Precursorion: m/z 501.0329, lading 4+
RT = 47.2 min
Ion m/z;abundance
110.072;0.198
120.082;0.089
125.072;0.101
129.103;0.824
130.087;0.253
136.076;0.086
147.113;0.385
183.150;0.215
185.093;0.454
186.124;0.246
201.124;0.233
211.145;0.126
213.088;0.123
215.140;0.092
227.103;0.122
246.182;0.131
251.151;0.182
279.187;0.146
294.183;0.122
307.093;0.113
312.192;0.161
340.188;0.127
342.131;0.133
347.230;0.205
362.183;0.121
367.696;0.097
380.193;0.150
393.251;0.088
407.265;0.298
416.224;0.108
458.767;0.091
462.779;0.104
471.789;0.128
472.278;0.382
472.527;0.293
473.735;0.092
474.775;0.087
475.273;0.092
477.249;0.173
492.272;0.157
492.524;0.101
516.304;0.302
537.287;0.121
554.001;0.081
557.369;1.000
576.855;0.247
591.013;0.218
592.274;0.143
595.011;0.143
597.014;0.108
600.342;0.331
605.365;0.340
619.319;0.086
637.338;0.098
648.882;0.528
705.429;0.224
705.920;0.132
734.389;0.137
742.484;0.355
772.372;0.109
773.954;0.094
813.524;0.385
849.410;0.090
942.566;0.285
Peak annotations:
| m/z | ion |
|---|---|
| 147.113 | y1 |
| 246.182 | y2 |
| 347.230 | y3 |
| 557.369 | y5 |
| 279.187 | y5++ |
| 742.484 | y7 |
| 813.524 | y8 |
| 407.265 | y8++ |
| 942.566 | y9 |
| 471.789 | y9++ |
| 576.855 | y11++ |
| 605.365 | y12++ |
| 648.882 | y13++ |
| 705.429 | y14++ |
| 773.954 | y15++ |
| 516.304 | y15+++ |
| 554.001 | y16+++ |
| 597.014 | y17+++ |
| 472.278 | y18++++ |
| 213.088 | b2 |
| 342.131 | b3 |
| 592.274 | b5 |
| 849.410 | b8 |
| 473.735 | b9++ |
| 129.103 | y1-H2O |
| 130.087 | y1-NH3 |
| 462.779 | y9-H2O++ |
| 185.093 | a2 |
| 183.150 | internal PL-CO |
| 186.124 | internal GK |
| 201.124 | internal LS |
| 211.145 | internal PL |
| 215.140 | internal IT |
| 227.103 | internal PE |
| 251.151 | internal IH |
| 294.183 | internal PIT-H2O |
| 312.192 | internal PIT |
| 340.188 | internal PEI |
| 362.183 | internal EIH-H2O |
| 380.193 | internal EIH |
| 477.249 | internal PEIH |
| 110.072 | Imm-H |
| 472.527 | y18++++ isotope |
Top hit: DPEIHLSGPLEAGKPITVK (confidence 99%)
Precursor error: +4.1 ppm
Bond coverage: 16 of 18
Protein's organism: Homo sapiens
Observed mass: 2000.102 Da
Order not shown by the fragments: G13-K14, P15-I16

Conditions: Organism(s): Homo sapiens. The proteins had been digested by trypsin. The technique used to fragment the peptides was HCD.